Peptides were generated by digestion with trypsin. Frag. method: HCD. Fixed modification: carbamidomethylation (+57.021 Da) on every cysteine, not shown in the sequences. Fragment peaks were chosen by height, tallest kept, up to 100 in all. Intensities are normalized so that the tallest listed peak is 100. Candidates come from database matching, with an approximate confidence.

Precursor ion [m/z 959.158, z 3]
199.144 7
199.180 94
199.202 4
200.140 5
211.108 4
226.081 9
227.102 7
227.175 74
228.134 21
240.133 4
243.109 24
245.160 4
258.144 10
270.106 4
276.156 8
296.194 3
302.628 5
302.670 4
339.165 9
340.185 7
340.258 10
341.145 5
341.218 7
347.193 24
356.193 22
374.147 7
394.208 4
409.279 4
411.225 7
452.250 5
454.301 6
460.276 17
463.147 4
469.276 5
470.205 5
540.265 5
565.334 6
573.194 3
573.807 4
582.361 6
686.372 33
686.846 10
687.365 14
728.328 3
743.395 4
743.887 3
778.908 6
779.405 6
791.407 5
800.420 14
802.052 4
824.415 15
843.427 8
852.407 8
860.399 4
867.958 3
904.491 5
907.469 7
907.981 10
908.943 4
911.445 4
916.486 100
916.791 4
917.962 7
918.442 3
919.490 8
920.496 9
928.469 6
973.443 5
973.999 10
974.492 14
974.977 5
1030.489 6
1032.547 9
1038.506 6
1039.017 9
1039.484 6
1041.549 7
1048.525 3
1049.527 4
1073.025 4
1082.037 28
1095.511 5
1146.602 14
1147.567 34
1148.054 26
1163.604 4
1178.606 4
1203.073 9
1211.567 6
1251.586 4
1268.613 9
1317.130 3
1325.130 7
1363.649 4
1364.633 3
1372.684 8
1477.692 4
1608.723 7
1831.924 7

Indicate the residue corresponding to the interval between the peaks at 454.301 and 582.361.
Between the peaks lies a gap of 128.060, matching glutamine (Q), for which the residue mass is 128.059.

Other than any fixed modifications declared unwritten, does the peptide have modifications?
Negative.

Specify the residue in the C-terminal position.
Lysine, written K.

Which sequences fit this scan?
1) LILNQMSEDPSALREHLQNPEIAEK - firm

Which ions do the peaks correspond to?
916.486  y16++
199.180  a2
227.175  b2
1147.567  y20++
686.372  y6
1082.037  y19++
243.109  NQ internal
347.193  y3
356.193  LNQ internal
228.134  LN internal
460.276  y4
800.420  b7
974.492  b17++
973.999  y17++
258.144  y2-H2O
340.258  b3
907.981  y16-NH3++
1203.073  y21-NH3++
1268.613  y22++
1372.684  y24-H2O++
276.156  y2
1325.130  y23++
374.147  NQM internal
1041.549  y9
917.962  b16++
907.469  y16-H2O++
340.185  PEI internal
411.225  PEIA internal
341.218  ILN internal
227.102  PE internal
454.301  b4
582.361  b5
1211.567  y21++
928.469  y8
1038.506  y18++
565.334  b5-NH3
469.276  ILNQ internal
341.145  NPE internal
200.140  LN-CO internal
540.265  PEIAE internal
908.943  b16-H2O++
1073.025  y19-H2O++
463.147  MSED internal
911.445  y8-NH3
1178.606  y10
867.958  y15++

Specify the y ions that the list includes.
y2, y3, y4, y6, y8, y9, y10, y15, y16, y17, y18, y19, y20, y21, y22 and y23.

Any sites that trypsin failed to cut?
Yes, 1: after R14.

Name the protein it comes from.
Stress-induced-phosphoprotein 1 (EmuJ_000264900, A0A087W2F4), residues 531 to 555.

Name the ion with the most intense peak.
The ion y16++ gives the peak at m/z 916.486; it corresponds to the last 16 residues (PSALREHLQNPEIAEK), charge 2+.